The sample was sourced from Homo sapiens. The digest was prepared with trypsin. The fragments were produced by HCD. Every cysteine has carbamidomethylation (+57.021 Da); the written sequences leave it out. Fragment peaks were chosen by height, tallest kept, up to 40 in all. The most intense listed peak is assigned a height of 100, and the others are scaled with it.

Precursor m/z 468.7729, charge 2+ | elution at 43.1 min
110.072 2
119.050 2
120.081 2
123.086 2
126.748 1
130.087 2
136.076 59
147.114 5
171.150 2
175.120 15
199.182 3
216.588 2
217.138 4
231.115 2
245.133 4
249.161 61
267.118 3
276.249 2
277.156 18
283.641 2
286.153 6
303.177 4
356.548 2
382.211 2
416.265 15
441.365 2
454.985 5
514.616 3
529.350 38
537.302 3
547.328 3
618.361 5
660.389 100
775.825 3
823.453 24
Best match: IYMLLQR
Confidence: 99%
Other contenders: none close
Mods: none
Calculated monoisotopic mass: 935.5263 Da
Mass error: +5.3 ppm
Intensity explained: 85%
From protein: Nucleoporin NUP188 (NUP188, Q5SRE5)
Location: 593-599
Taxon: Homo sapiens
Stretches of unproven order: none
Fragment assignments:
136.076 → imm Y
175.120 → y1
217.138 → int ML-CO
245.133 → int ML
249.161 → a2
277.156 → b2
286.153 → y2-NH3
303.177 → y2
416.265 → y3
529.350 → y4
660.389 → y5
823.453 → y6